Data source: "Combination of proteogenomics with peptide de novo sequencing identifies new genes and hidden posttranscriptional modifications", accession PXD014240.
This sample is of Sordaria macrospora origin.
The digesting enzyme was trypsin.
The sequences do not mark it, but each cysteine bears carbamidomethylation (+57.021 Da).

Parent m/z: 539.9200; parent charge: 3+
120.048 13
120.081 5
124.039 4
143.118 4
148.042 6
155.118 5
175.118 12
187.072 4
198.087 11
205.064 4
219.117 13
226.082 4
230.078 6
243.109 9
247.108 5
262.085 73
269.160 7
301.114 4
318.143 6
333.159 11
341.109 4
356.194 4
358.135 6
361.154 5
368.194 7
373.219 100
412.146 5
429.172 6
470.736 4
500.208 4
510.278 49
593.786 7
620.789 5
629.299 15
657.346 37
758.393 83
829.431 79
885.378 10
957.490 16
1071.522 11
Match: GGM[Oxidation]VADNQATFHPTR 99%
Mods: oxidation on M3
Elemental formula: C67H104N22O23S
Calculated monoisotopic mass: 1616.7365 Da
Mass error: +1.0 ppm
From protein: Rieske domain-containing protein (SMACR_07575, A0A8S8ZZE5)
Protein positions: 282-296
Taxon: Sordaria macrospora
Peak labels: Imm-F (120.081), y1 (175.118), int AD (187.072), b3-CH4SO (198.087), int GM[Oxidation] (205.064), int M[Oxidation]V-CO (219.117), int DN (230.078), int NQ (243.109), int M[Oxidation]V (247.108), b3 (262.085), int ADN (301.114), a4 (333.159), y3-NH3 (356.194), int DNQ (358.135), b4 (361.154), b5-CH4SO (368.194), y3 (373.219), int ADNQ (429.172), y8-NH3(2+) (470.736), y4 (510.278), y10(2+) (593.786), y11-NH3(2+) (620.789), y11(2+) (629.299), y5 (657.346), y6 (758.393), y7 (829.431), y8 (957.490), y9 (1071.522)